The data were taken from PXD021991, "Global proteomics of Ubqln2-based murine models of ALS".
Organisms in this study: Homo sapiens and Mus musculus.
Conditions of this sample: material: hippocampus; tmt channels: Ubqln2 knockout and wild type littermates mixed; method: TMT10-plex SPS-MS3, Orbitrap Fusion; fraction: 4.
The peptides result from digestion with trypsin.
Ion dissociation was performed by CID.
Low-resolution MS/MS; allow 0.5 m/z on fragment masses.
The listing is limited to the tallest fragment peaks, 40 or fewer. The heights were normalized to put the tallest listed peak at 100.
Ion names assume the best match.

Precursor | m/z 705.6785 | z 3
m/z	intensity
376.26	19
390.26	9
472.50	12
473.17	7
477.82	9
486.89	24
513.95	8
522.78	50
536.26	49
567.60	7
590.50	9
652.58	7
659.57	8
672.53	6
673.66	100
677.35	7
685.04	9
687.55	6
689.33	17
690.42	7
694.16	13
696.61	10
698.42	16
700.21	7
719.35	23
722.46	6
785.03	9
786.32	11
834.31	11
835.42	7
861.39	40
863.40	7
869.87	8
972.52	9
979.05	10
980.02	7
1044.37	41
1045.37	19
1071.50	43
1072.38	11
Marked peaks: y3 +SQR = 390.26, y5 +EA = 590.50, y6 +E = 719.35, y9 +PEV = 1044.37, y9^2 = 522.78, b6 = 786.32, b7 +W = 972.52, b7^2 = 486.89, b8 +V = 1071.50, b8^2 = 536.26, b14^2 = 863.40, y9-H2O^2 = 513.95, y9 13C = 1045.37, b8 13C = 1072.38
Hits:
1. [+229.1629]-GSPGEEWVPEVEEASQR - highly likely
PTMs: a TMT 6/10/11-plex tag on the N-terminus
Molecular formula: C88[13C]4H140N23[15N]O33
Monoisotopic mass: 2114.0119 Da
Share of listed intensity explained: 46%
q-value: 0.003
Observed mass: 2114.014 Da